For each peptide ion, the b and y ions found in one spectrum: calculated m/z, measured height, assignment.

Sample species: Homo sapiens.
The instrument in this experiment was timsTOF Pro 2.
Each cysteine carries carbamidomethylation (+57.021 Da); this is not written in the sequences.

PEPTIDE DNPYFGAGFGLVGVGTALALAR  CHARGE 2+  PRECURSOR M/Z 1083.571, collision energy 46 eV
230.077 65% b2
327.130 17% b3
359.240 33% y3
430.277 14% y4
490.193 36% b4
614.398 42% y6
637.262 42% b5
694.283 85% b6
715.446 50% y7
765.320 42% b7
772.468 58% y8
928.557 33% y10
969.410 100% b9
1026.432 65% b10
1027.626 33% y11
1139.516 31% b11
1238.584 28% b12
1344.800 40% y14
1401.821 31% y15
1529.880 14% y17
1676.948 15% y18

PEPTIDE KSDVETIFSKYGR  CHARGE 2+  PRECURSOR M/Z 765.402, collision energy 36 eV
331.161 100% b3
395.204 79% y3
430.230 35% b4
523.299 16% y4
610.331 40% y5
660.320 36% b6
757.399 76% y6
773.404 19% b7
870.483 16% y7
920.472 71% b8
971.531 22% y8
1100.573 89% y9
1199.642 33% y10
1298.663 21% b11
1314.669 19% y11
1401.701 33% y12

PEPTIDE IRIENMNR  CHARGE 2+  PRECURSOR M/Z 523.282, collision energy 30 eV
420.202 21% y3
512.319 68% b4
534.245 100% y4
626.362 51% b5
663.288 77% y5
757.403 94% b6
776.372 19% y6
871.445 38% b7